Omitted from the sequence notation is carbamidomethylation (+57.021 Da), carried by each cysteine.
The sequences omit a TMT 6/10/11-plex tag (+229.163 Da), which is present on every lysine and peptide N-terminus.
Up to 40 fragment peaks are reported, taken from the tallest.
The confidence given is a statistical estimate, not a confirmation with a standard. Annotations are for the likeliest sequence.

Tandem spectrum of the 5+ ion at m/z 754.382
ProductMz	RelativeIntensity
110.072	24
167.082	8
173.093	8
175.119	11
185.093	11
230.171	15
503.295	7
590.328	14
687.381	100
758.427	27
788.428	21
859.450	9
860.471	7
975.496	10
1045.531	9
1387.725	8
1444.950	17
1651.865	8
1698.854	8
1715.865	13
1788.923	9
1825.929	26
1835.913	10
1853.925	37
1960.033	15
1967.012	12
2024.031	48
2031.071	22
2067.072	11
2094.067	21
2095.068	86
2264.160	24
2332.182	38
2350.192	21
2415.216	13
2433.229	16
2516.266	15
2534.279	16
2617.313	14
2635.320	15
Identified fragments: 175.12 (y1 +R); 503.30 (y5); 590.33 (y6 +S); 687.38 (y7 +P); 788.43 (y8 +T); 1045.53 (y11 +ADA); 758.43 (b5); 1387.73 (b11); 1715.87 (b15); 2094.07 (b19); 1651.87 (b15-CH4SO); 1788.92 (b16-CH4SO); 2332.18 (b22-NH3); 2433.23 (b23-NH3); 2534.28 (b24-NH3); 2635.32 (b25-NH3); 167.08 (PS-H2O internal); 173.09 (TA internal); 185.09 (PS internal); 110.07 (H immonium); 230.17 (intact tag)
Putative peptide: NVLSDSRPAM(+15.99)APGSSHLGAPASTTTAADATPSGSLAR
Confidence in the match: fairly high, 90%
Intensity explained: 50%; Backbone bonds with an ion: 10 of 36; Organism: Homo sapiens; Observed mass: 3766.874 Da

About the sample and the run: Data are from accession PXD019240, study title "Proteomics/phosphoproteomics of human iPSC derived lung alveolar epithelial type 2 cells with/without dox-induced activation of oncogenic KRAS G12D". The sample was obtained from Homo sapiens. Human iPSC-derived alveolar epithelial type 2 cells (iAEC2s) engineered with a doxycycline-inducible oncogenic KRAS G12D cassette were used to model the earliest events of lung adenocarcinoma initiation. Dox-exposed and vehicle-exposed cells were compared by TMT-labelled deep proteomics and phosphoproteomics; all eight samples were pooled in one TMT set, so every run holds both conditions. Sample details: strain: iPSC line with NKX2-1 GFP and SFTPC tdTomato reporters; material: iPSC-derived alveolar epithelial type 2 cells; genotype: doxycycline-inducible KRAS G12D in AAVS1; extract: whole proteome; tmt mix: doxycycline vs vehicle. Digestion was done with trypsin. MS instrument: Q Exactive HF-X. The peak lists were processed by MaxQuant, which moves fragments of known charge to their 1+ m/z.